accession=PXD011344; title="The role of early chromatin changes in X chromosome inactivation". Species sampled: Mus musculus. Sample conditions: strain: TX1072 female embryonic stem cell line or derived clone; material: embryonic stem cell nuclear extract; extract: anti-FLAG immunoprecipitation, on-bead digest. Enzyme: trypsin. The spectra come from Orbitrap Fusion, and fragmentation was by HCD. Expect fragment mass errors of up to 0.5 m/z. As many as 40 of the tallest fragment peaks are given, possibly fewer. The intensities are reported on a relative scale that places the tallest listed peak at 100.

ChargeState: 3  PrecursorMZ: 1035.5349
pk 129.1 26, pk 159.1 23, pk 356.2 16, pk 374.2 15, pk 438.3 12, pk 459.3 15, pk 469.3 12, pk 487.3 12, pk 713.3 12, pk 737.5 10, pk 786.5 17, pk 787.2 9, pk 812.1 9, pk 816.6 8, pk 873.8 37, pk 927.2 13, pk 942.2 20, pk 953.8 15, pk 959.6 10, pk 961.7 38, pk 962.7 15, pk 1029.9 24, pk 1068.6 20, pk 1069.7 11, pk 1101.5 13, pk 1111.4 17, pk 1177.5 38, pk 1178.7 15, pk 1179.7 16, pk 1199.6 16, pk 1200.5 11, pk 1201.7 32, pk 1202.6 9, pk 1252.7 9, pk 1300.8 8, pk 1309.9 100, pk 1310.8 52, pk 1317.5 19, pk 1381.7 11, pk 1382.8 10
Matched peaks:
129.1 y1-H2O
159.1 b2
356.2 b5-H2O
374.2 b5
438.3 y3
459.3 a6
469.3 b6-H2O
487.3 b6
737.5 y6
812.1 y14^2+
873.8 y23^3+
927.2 b18^2+
953.8 y17^2+ or b19-H2O^2+
1029.9 precursor-H2O^3+
1068.6 y9
1069.7 y9 M+1
1111.4 y20^2+
1179.7 y21^2+
1199.6 b12
1200.5 b12 M+1
1252.7 y11
1300.8 y23-H2O^2+
1309.9 y23^2+
1381.7 y12
1382.8 y12 M+1
Peptide call: SAASGIPYHSEVPVSLKEAICEVALDYKK (0.90)
PTMs: none | Chemical formula: C139H222N34O44S | Protein's organism: Mus musculus | Measured neutral mass: 3103.583 Da | Order not fixed by the main ion series: S1-A2, A3-G5, P7-Y8, S10-V12, P13-S15, L16-K17, A19-I20, C21-V23, A24-D26, Y27-K29